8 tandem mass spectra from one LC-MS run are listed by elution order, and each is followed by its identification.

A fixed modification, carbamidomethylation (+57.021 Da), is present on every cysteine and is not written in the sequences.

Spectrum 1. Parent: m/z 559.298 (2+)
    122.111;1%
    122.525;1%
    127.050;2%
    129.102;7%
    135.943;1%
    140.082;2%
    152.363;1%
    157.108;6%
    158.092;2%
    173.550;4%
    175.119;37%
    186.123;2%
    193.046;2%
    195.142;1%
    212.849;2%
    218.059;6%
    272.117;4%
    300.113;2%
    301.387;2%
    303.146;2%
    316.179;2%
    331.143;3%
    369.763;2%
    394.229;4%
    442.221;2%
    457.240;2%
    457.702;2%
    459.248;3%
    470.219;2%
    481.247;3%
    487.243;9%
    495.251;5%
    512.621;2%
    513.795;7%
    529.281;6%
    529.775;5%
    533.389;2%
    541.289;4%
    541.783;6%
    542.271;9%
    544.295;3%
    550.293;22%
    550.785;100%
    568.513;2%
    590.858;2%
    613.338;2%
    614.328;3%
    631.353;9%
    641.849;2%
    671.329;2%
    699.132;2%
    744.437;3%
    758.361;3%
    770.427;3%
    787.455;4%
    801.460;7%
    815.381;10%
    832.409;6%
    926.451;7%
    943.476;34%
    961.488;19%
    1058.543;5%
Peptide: RCGLPSSGKR
How sure: confident, 99%
Runners-up: none
Fragment assignments: [(157.108, "y1-H2O"), (158.092, "y1-NH3"), (175.119, "y1"), (186.123, "internal-GK"), (218.059, "internal-CG"), (300.113, "b2-NH3"), (316.179, "y6++"), (331.143, "internal-CGL"), (457.240, "internal-PSSGK"), (459.248, "a4"), (470.219, "b4-NH3"), (481.247, "y9++"), (487.243, "b4"), (550.293, "prec-H2O++"), (550.785, "prec-NH3++"), (613.338, "y6-H2O"), (614.328, "y6-NH3"), (631.353, "y6"), (671.329, "b6"), (744.437, "y7"), (758.361, "b7"), (801.460, "y8"), (815.381, "b8"), (926.451, "b9-NH3"), (943.476, "b9"), (961.488, "y9")]

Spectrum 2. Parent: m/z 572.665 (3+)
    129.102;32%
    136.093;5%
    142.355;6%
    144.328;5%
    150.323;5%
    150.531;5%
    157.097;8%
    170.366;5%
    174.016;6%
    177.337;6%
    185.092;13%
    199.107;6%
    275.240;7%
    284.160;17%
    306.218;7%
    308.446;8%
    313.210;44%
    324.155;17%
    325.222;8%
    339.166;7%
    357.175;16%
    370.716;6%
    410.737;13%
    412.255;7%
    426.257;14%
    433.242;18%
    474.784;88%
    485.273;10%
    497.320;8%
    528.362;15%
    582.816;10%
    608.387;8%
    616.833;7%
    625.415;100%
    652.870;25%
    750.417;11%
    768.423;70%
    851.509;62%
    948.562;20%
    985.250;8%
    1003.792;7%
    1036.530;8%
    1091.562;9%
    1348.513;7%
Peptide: SPVKPTSAPPEPPKRK
How sure: fairly confident, 90%
Runners-up: none
Fragment assignments: [(129.102, "y1-H2O"), (157.097, "a2"), (185.092, "b2"), (199.107, "internal-PT"), (284.160, "b3"), (313.210, "y5++"), (324.155, "internal-PPE"), (325.222, "internal-PVK"), (357.175, "internal-PTSA"), (412.255, "b4"), (426.257, "y7++"), (433.242, "b9++"), (474.784, "y8++"), (528.362, "y4"), (608.387, "y5-NH3"), (625.415, "y5"), (652.870, "y12++"), (750.417, "b8-H2O"), (768.423, "b8"), (851.509, "y7"), (948.562, "y8"), (1091.562, "b11")]

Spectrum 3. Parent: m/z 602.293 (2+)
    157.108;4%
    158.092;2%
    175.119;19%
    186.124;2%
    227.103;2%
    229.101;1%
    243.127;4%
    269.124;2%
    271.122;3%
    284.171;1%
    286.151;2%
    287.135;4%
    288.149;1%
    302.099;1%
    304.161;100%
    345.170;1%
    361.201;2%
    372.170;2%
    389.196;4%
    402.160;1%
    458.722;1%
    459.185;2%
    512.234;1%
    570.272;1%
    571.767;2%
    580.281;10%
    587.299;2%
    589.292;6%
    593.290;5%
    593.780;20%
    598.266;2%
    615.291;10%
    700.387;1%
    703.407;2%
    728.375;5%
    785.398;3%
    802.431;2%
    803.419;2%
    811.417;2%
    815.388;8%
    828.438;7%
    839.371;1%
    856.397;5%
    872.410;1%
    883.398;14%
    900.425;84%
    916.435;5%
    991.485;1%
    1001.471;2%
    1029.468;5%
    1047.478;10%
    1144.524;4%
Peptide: RMTPDLADER
How sure: confident, 99%
Runners-up: none
Fragment assignments: [(157.108, "y1-H2O"), (158.092, "y1-NH3"), (175.119, "y1"), (271.122, "b2-NH3"), (286.151, "y2-H2O"), (287.135, "y2-NH3"), (288.149, "b2"), (304.161, "y2"), (361.201, "a3"), (372.170, "b3-NH3"), (389.196, "b3"), (402.160, "y3-NH3"), (458.722, "y8++"), (512.234, "internal-PDLAD"), (593.290, "prec-H2O++"), (593.780, "prec-NH3++"), (785.398, "b7"), (815.388, "y7"), (883.398, "b8-NH3"), (900.425, "b8"), (916.435, "y8"), (1001.471, "a9"), (1029.468, "b9"), (1047.478, "y9")]

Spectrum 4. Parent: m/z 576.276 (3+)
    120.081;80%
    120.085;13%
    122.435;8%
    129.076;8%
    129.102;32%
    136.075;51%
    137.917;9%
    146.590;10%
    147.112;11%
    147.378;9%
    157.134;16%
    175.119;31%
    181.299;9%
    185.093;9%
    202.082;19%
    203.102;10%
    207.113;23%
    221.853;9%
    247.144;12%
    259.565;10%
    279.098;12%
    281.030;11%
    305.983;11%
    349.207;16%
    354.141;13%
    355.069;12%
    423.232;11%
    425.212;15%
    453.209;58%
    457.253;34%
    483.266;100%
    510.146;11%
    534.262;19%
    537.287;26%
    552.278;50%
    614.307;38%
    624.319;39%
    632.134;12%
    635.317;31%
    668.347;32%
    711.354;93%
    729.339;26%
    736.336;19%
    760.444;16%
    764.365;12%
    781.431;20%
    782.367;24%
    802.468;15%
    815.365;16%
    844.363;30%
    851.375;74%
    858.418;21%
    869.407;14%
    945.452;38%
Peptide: HSEVVTESFSSSTTTK
How sure: confident, 99%
Runners-up: none
Fragment assignments: [(120.081, "Imm-F"), (129.102, "y1-H2O"), (147.112, "y1"), (185.093, "internal-TT-H2O"), (203.102, "internal-TT"), (349.207, "y3"), (354.141, "b3"), (425.212, "a4"), (453.209, "b4"), (534.262, "b5-H2O"), (537.287, "y5"), (552.278, "b5"), (624.319, "y6"), (635.317, "b6-H2O"), (711.354, "y7"), (782.367, "b7"), (858.418, "y8"), (869.407, "b8"), (945.452, "y9")]

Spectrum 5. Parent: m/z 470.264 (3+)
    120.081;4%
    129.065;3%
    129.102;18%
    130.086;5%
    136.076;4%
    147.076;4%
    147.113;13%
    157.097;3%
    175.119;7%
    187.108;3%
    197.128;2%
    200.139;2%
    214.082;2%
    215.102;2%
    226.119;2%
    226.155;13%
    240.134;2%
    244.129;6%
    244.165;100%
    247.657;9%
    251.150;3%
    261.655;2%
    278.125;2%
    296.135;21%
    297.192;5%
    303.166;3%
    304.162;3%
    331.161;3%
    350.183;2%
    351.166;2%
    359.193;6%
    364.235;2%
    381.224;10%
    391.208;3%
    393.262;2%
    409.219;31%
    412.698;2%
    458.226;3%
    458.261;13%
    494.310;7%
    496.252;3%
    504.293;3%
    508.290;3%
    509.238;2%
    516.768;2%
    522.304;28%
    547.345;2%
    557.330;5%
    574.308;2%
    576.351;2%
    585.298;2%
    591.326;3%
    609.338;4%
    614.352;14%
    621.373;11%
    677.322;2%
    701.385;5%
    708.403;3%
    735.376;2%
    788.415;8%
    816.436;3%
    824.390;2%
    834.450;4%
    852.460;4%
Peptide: TGHLIVSSGVVDPK
How sure: confident, 99%
Runners-up: none
Fragment assignments: [(129.102, "y1-H2O"), (130.086, "y1-NH3"), (147.113, "y1"), (157.097, "internal-GV"), (187.108, "internal-VS"), (215.102, "internal-VD"), (226.119, "internal-SGV-H2O"), (226.155, "y2-H2O"), (244.129, "internal-SGV"), (244.165, "y2"), (251.150, "internal-HL"), (261.655, "b5++"), (278.125, "b3-H2O"), (296.135, "b3"), (331.161, "internal-VSSG"), (359.193, "y3"), (364.235, "internal-HLI"), (381.224, "a4"), (391.208, "b4-H2O"), (409.219, "b4"), (458.261, "y4"), (494.310, "a5"), (504.293, "b5-H2O"), (522.304, "b5"), (557.330, "y5"), (574.308, "b12-H2O++"), (614.352, "y6"), (621.373, "b6"), (701.385, "y7"), (708.403, "b7"), (788.415, "y8"), (834.450, "b9-H2O"), (852.460, "b9")]

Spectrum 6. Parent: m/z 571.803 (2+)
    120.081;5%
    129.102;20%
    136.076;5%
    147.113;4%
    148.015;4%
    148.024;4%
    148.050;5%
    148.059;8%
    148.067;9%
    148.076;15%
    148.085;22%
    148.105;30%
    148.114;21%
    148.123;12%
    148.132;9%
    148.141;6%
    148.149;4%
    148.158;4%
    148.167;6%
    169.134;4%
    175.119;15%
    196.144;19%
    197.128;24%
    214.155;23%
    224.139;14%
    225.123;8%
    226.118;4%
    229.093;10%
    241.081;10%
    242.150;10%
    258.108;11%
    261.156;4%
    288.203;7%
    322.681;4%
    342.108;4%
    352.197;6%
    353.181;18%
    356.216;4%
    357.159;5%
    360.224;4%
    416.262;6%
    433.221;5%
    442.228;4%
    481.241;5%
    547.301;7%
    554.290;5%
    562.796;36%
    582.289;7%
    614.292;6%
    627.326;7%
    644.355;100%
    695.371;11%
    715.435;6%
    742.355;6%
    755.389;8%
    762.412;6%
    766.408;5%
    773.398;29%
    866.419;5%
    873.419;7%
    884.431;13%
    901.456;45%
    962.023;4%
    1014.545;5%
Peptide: QLQEPMQIR
How sure: confident, 99%
Runners-up: none
Fragment assignments: [(175.119, "y1"), (214.155, "a2"), (224.139, "b2-H2O"), (225.123, "b2-NH3"), (242.150, "b2"), (258.108, "internal-QE"), (288.203, "y2"), (322.681, "y5++"), (352.197, "b3-H2O"), (353.181, "b3-NH3"), (357.159, "internal-PMQ"), (416.262, "y3"), (442.228, "y7-H2O++"), (481.241, "b4-H2O"), (547.301, "y4"), (562.796, "prec-H2O++"), (627.326, "y5-NH3"), (644.355, "y5"), (755.389, "y6-H2O"), (773.398, "y6"), (884.431, "y7-NH3"), (901.456, "y7"), (1014.545, "y8")]

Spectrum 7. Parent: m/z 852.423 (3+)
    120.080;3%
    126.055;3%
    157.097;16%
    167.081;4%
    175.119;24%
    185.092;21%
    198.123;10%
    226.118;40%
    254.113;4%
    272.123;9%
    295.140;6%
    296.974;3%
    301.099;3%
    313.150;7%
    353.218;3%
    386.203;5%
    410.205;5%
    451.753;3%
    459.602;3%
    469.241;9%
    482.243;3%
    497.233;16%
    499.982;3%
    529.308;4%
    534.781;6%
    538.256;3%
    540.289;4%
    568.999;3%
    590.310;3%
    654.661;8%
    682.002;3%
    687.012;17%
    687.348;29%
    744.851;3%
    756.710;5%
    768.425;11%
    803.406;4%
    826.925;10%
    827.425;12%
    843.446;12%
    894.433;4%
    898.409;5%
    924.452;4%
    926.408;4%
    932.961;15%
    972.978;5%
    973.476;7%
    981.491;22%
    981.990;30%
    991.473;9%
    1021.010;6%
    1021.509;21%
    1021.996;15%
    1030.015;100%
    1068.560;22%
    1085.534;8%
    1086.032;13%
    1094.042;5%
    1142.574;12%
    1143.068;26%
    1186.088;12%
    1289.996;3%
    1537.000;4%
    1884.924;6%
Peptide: SPSPQPPPDRNWQPQGFVLHDR
How sure: confident, 99%
Runners-up: none
Fragment assignments: [(120.080, "Imm-F"), (157.097, "a2"), (167.081, "b2-H2O"), (175.119, "y1"), (185.092, "b2"), (198.123, "internal-PQ-CO"), (226.118, "internal-PQ"), (254.113, "b3-H2O"), (272.123, "b3"), (295.140, "internal-SPQ-H2O"), (313.150, "internal-SPQ"), (410.205, "internal-PSPQ"), (469.241, "a5"), (497.233, "b5"), (534.781, "y9++"), (540.289, "y4"), (768.425, "y6-H2O"), (826.925, "y13++"), (827.425, "y13++ M+1"), (843.446, "y7"), (924.452, "y15-NH3++"), (932.961, "y15++"), (972.978, "y16-NH3++"), (973.476, "y16-NH3++ M+1"), (981.491, "y16++"), (981.990, "y16++ M+1"), (1021.010, "y17-H2O++"), (1021.509, "y17-NH3++"), (1030.015, "y17++"), (1068.560, "y9"), (1085.534, "y18-NH3++"), (1086.032, "y18-NH3++ M+1"), (1094.042, "y18++"), (1142.574, "y19++"), (1143.068, "y19++ M+1"), (1186.088, "y20++")]

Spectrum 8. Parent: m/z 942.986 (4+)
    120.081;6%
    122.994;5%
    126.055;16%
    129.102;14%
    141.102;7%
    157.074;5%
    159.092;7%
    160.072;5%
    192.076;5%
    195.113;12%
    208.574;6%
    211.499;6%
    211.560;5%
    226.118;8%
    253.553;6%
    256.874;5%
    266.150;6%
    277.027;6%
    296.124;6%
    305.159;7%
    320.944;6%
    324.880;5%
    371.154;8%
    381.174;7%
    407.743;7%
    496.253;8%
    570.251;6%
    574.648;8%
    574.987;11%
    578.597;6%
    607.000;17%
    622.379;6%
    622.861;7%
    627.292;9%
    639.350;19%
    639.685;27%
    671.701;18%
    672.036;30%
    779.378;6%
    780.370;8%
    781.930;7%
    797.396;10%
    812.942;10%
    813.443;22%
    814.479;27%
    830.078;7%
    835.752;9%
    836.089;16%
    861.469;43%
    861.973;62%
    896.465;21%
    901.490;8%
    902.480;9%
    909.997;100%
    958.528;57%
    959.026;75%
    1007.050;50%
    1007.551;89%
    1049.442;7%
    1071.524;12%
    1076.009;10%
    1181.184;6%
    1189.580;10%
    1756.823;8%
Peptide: (pyro)-QKQQMGLVSGFGPDTGAAPPPPPVNAWDKPISQTLR
How sure: fairly confident, 90%
Runners-up: none
Fragment assignments: [(120.081, "Imm-F"), (159.092, "Imm-W"), (195.113, "internal-PP"), (266.150, "internal-APP"), (371.154, "internal-GPDT"), (407.743, "y7++"), (496.253, "b4"), (574.648, "y15+++"), (574.987, "y15+++ M+1"), (607.000, "y16+++"), (627.292, "b5"), (639.350, "y17+++"), (639.685, "y17+++ M+1"), (671.701, "y18+++"), (672.036, "y18+++ M+1"), (779.378, "b15++"), (780.370, "b7-NH3"), (797.396, "b7"), (812.942, "y14++"), (814.479, "y7"), (861.469, "y15++"), (861.973, "y15++ M+1"), (896.465, "b8"), (901.490, "y16-NH3++"), (909.997, "y16++"), (958.528, "y17++"), (959.026, "y17++ M+1"), (1007.050, "y18++"), (1007.551, "y18++ M+1"), (1756.823, "b18")]

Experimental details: Protein cleavage by trypsin. MS instrument: Orbitrap Fusion.